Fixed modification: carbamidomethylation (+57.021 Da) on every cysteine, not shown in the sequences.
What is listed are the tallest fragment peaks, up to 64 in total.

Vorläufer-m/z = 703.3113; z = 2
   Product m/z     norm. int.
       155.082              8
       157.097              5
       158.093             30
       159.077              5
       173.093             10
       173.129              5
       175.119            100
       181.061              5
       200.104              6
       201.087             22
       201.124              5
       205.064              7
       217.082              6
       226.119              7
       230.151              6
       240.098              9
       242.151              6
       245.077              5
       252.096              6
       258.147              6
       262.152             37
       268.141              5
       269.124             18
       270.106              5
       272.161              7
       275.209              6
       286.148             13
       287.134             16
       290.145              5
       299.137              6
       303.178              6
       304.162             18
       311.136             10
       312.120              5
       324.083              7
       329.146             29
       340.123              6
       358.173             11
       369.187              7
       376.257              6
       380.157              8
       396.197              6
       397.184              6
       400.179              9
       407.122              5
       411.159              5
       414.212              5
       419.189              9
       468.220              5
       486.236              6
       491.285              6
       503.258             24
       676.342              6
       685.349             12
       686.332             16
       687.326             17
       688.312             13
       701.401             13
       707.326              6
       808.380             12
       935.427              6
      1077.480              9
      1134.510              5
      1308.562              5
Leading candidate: PSSGPGDTSSSAAER - 99%
Mods: none; Elemental formula: C54H88N18O26; Calculated monoisotopic mass: 1404.6117 Da; Share of listed intensity explained: 40%; Backbone bonds with an ion: 7 of 14; Species: Homo sapiens; Measured neutral mass: 1404.608 Da; Stretches of unproven order: P5-D7, S9-A13
Fragment ions: 175.119 = y1, 158.093 = y1-17, 329.146 = b4, 304.162 = y2, 287.134 = y2-17, 286.148 = y2-18, 808.380 = y8, 358.173 = y3-17, 311.136 = b4-18, 1077.480 = y11, 299.137 = int(SGPG), 707.326 = y7, 1308.562 = y14, 157.097 = a2, 1134.510 = y12

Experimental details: This one is from Homo sapiens. Conditions of this sample: strain: HEK-293; material: cells; method: Q Exactive shotgun LC-MS/MS. For these spectra the fragmentation method was HCD.